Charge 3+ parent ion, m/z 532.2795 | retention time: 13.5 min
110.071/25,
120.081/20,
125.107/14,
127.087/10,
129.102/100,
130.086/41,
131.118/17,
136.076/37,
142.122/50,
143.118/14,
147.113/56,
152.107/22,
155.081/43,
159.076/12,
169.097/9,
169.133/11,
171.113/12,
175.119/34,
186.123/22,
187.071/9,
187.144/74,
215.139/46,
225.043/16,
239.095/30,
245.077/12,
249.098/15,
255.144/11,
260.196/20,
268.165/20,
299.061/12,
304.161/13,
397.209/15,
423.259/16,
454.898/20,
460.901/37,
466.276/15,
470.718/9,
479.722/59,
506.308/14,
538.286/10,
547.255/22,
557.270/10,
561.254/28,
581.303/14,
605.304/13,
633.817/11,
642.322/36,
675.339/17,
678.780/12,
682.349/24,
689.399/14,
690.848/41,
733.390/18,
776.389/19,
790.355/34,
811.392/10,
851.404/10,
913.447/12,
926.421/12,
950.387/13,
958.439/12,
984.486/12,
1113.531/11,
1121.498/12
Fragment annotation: 110.071 -> imm H | 129.102 -> y1-H2O | 130.086 -> y1-NH3 | 136.076 -> imm Y | 147.113 -> y1 | 187.144 -> a2 | 215.139 -> b2 | 260.196 -> y2 | 268.165 -> int PGI | 397.209 -> int PGIE | 423.259 -> y3 | 460.901 -> y12³⁺ | 538.286 -> y4 | 557.270 -> y9²⁺ | 605.304 -> int PGIEAH | 642.322 -> y11²⁺ | 675.339 -> y5 | 690.848 -> y12²⁺ | 776.389 -> y6 | 913.447 -> y7 | 984.486 -> y8 | 1113.531 -> y9
Peptide call: LTPGIEAHTHDYIK
Confidence: secure, 99%
Competing matches: -
Elemental formula: C72H111N19O22
Theoretical neutral mass: 1593.8151 Da
Precursor error: +1.0 ppm
Explained intensity: 46%
Cleavages seen: 11 of 13
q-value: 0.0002
Protein match: Diaminopimelate decarboxylase (lysA, F4LUY7)
Protein positions: 156-169
Observed mass: 1593.817 Da
Stretches of unproven order: L1-T2, G4-I5

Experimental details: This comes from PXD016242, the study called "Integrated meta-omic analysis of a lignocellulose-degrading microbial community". Sample details: organism: SEM1b microbial consortium (Ruminiclostridium thermocellum, Coprothermobacter proteolyticus, Methanothermobacter thermautotrophicus and others); material: cells from culture; medium: spruce cellulose medium; time: 13 h. Proteolysis: trypsin. Fragmentation was carried out by HCD, with Q Exactive as the instrument.